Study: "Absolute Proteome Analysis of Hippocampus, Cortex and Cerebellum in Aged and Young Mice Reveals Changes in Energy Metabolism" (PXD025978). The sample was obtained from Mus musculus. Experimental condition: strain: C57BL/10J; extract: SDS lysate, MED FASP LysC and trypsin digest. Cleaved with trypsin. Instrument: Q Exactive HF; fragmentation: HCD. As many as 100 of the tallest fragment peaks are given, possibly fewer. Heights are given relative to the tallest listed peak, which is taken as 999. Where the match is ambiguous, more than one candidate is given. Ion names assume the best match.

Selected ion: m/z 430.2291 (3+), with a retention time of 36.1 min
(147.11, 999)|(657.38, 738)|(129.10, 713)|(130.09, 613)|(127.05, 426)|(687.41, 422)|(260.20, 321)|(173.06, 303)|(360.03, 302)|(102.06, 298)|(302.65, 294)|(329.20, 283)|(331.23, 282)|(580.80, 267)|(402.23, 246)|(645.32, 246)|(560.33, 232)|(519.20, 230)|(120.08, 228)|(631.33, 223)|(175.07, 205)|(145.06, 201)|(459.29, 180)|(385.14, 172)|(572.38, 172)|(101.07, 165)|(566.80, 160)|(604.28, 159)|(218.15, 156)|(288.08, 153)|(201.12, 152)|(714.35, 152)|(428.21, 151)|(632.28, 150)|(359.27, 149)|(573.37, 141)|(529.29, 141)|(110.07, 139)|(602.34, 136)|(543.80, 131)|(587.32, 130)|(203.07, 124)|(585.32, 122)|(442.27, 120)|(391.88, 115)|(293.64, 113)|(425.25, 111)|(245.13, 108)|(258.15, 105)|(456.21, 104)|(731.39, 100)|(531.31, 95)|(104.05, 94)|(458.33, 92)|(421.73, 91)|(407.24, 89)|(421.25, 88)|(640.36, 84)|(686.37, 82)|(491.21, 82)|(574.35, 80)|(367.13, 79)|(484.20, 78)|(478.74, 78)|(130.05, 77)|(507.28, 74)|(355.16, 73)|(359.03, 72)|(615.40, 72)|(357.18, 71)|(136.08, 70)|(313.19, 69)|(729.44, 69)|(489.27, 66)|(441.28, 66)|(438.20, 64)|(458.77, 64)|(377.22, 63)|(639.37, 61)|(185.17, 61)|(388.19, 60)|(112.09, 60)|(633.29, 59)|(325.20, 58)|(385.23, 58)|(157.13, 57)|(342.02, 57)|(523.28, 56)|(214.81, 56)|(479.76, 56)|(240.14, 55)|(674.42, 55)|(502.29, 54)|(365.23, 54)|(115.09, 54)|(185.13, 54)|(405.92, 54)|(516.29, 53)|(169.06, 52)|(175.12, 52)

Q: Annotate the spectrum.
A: {"147.11": "y1", "560.33": "y4", "657.38": "y5", "329.20": "y5++", "543.80": "y9++", "587.32": "y10++", "391.88": "y10+++", "203.07": "b2", "519.20": "b5", "632.28": "b6", "478.74": "b9++", "129.10": "y1-H2O", "130.09": "y1-NH3", "640.36": "y5-NH3", "377.22": "y6-NH3++", "175.07": "a2", "491.21": "a5", "604.28": "a6", "325.20": "internal-PAR", "112.09": "R-NH3 immonium"}

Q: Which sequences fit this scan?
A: DSGRCIPARWK
Assignment confidence: good, 90%